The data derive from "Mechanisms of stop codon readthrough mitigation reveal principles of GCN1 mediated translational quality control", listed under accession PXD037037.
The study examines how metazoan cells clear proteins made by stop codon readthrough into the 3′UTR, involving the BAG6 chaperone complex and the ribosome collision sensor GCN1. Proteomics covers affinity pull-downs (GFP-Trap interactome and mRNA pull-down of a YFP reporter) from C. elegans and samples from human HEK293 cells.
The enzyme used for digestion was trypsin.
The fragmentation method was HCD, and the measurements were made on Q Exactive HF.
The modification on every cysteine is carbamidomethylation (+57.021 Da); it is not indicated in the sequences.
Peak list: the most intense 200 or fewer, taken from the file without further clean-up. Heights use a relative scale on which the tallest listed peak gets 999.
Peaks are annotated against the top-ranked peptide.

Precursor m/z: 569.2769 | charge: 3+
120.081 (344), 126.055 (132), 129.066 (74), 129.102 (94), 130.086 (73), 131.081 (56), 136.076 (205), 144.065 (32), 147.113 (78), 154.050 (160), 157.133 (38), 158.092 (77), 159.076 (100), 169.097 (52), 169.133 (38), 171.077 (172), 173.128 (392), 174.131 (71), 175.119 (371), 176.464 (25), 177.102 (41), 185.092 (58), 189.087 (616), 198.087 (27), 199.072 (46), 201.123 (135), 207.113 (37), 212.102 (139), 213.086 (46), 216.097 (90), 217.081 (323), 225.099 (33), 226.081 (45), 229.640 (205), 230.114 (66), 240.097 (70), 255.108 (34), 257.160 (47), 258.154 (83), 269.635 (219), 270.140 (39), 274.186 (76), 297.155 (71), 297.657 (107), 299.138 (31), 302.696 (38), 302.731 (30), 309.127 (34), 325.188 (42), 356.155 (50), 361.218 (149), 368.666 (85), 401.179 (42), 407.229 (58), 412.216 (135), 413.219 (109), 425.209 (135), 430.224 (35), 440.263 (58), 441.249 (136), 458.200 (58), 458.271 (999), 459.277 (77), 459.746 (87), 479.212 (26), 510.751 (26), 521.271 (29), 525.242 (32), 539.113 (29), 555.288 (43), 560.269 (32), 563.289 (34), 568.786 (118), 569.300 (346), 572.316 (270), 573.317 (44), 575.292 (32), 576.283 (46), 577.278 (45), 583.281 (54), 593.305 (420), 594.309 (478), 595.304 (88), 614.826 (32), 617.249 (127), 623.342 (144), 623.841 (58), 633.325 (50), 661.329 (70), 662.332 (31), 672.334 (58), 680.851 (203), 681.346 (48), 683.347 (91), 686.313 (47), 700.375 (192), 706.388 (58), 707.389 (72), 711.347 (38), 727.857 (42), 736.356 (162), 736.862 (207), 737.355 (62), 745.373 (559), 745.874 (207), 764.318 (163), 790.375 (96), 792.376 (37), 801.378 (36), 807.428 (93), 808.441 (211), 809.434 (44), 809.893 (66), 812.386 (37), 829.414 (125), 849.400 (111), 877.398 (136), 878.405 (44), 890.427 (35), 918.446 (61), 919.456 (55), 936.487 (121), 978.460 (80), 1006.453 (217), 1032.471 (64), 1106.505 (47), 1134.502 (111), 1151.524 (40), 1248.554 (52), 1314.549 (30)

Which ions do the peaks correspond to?
imm F: 120.081
y1-NH3: 158.092
y1: 175.119
PS internal: 185.092
a2: 189.087
b2-H2O: 199.072
NP internal: 212.102
b2: 217.081
y4++: 229.640
y2-NH3: 257.160
y2: 274.186
b5++: 309.127
y3: 361.218
EDR internal: 401.179
y4-H2O: 440.263
y4-NH3: 441.249
y4: 458.271
y4 isotope: 459.277
y5-NH3: 555.288
y5: 572.316
y5 isotope: 573.317
y10-NH3++: 614.826
b5: 617.249
y10++: 623.342
y10++ isotope: 623.841
y11-NH3++: 672.334
y11++: 680.851
y6-NH3: 683.347
y6: 700.375
y12-H2O++: 736.356
y12-NH3++: 736.862
y12++: 745.373
y12++ isotope: 745.874
b6: 764.318
y13-NH3++: 801.378
y13++: 809.893
y7-NH3: 812.386
y7: 829.414
b7: 877.398
b7 isotope: 878.405
b8: 1006.453
a9: 1106.505
b9: 1134.502
b10: 1248.554

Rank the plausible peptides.
1. SEEDRFLEQNPSVR, 0.99

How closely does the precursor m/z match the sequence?
Taking 569.2762 as the calculated m/z, the error equals +1.3 ppm.

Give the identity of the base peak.
The signal at m/z 458.271 is annotated y4: the last 4 residues (PSVR), charge 1+.